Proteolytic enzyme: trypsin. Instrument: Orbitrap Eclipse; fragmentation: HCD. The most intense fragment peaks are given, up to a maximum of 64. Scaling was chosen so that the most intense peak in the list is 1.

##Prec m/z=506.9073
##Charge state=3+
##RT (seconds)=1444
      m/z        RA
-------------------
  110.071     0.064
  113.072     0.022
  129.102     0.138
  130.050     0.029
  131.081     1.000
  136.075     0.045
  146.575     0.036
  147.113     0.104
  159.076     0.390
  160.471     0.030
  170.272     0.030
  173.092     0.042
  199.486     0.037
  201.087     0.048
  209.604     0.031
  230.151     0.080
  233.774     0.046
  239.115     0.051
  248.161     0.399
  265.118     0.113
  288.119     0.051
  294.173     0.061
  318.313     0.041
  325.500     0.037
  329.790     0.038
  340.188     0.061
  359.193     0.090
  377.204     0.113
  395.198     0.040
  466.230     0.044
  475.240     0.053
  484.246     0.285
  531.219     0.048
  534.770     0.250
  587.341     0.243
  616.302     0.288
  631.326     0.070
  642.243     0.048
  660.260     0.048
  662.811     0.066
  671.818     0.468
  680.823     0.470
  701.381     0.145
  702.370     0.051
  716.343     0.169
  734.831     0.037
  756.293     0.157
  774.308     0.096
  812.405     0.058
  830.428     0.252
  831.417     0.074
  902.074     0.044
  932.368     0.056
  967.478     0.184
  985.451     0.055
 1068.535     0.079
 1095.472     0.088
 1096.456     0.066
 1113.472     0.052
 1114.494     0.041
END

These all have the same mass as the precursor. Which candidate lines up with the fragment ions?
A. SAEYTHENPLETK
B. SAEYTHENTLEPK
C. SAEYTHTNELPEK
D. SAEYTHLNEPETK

SAEYTHENPLETK, listed as A. b and y ions matched in the spectrum: 17 for A, 15 for B, 11 for C and 13 for D.

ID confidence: high
What each peak is: 110.071 = Imm-H; 129.102 = y1-H2O; 131.081 = a2; 136.075 = Imm-Y; 147.113 = y1; 159.076 = b2; 173.092 = AE-CO internal; 201.087 = AE internal; 230.151 = y2-H2O; 239.115 = TH internal; 248.161 = y2; 265.118 = YT internal; 288.119 = b3; 294.173 = y5^2; 340.188 = PLE internal; 359.193 = y3-H2O; 377.204 = y3; 475.240 = y8-H2O^2; 484.246 = y8^2; 531.219 = EYTH internal; 534.770 = y9^2; 587.341 = y5; 616.302 = y10^2; 671.818 = y11-H2O^2; 680.823 = y11^2; 701.381 = y6; 716.343 = y12^2; 830.428 = y7; 932.368 = b8; 967.478 = y8; 1068.535 = y9